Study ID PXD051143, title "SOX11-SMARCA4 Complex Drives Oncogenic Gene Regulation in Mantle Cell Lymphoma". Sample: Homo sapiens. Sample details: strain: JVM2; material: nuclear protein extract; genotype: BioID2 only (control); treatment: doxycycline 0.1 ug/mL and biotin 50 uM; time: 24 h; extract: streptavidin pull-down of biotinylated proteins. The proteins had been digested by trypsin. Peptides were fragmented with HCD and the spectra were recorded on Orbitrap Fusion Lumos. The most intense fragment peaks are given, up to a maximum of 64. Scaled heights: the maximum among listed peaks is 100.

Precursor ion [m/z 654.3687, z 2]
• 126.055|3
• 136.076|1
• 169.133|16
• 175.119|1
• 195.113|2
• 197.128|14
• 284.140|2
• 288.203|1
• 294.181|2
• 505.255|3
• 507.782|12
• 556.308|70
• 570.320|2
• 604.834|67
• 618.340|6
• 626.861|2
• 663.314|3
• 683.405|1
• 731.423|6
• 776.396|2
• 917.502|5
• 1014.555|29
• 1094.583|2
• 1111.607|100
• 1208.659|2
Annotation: y9 = 1111.607, y9^2 = 556.308, y10^2 = 604.834, y8 = 1014.555, a2 = 169.133, b2 = 197.128, y8^2 = 507.782, y5 = 618.340, y6 = 731.423, y7 = 917.502, y4 = 505.255, b3 = 294.181, y9-NH3 = 1094.583, PW internal = 284.140, PP internal = 195.113, y10 = 1208.659, y1 = 175.119
Matches:
  VPPPWLIAMQR | very high, 99%
Modifications: none | Calculated monoisotopic mass: 1306.7220 Da | Error: +0.6 ppm | Matched intensity: 96% | Backbone bonds with an ion: 8 of 10 | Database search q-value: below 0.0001 | Precursor neutral mass: 1306.723 Da